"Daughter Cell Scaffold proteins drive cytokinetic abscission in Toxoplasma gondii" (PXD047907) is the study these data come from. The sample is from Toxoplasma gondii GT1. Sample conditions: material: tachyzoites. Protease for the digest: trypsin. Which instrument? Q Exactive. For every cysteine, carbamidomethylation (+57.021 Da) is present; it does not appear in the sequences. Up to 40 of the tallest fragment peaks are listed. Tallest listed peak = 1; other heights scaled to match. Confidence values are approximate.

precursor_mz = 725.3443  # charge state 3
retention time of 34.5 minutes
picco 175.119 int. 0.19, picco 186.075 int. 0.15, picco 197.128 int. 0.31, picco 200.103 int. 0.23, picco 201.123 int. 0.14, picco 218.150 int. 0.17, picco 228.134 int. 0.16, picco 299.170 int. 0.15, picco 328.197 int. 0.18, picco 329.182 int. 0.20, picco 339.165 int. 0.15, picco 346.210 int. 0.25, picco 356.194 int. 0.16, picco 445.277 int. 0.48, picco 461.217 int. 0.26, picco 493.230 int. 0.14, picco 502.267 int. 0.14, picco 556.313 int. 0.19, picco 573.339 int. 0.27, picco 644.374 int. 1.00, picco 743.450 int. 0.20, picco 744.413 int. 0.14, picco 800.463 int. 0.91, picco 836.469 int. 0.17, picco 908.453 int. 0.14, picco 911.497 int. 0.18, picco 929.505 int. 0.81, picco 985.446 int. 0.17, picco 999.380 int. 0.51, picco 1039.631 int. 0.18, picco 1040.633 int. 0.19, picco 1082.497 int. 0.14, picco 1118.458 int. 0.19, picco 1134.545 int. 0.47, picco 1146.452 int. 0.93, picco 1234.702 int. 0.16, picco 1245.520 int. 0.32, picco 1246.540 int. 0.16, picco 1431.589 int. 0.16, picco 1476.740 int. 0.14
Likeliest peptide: GASELCHEDFVEGVAQVQAK, 0.99
PTMs: only the fixed ones | Formula: C92H144N26O33S | Matched intensity: 70% | Bond coverage: 10 of 19 | From protein: 26S proteasome regulatory subunit, S6a family AAA ATpase (TGGT1_300310, S7UGY0) | Taxon: Toxoplasma gondii | Neutral mass: 2173.011 Da
Matched peaks: int(AQ) at 200.10 | y2-NH3 at 201.12 | y2 at 218.15 | int(QV) at 228.13 | int(VAQ) at 299.17 | y3-H2O at 328.20 | y3-NH3 at 329.18 | y3 at 346.21 | int(QVQ) at 356.19 | y4 at 445.28 | y5-NH3 at 556.31 | y5 at 573.34 | y6 at 644.37 | y7 at 743.45 | y8 at 800.46 | y9-H2O at 911.50 | y9 at 929.51 | b9 at 999.38 | a10 at 1118.46 | b10 at 1146.45 | b11 at 1245.52 | b13 at 1431.59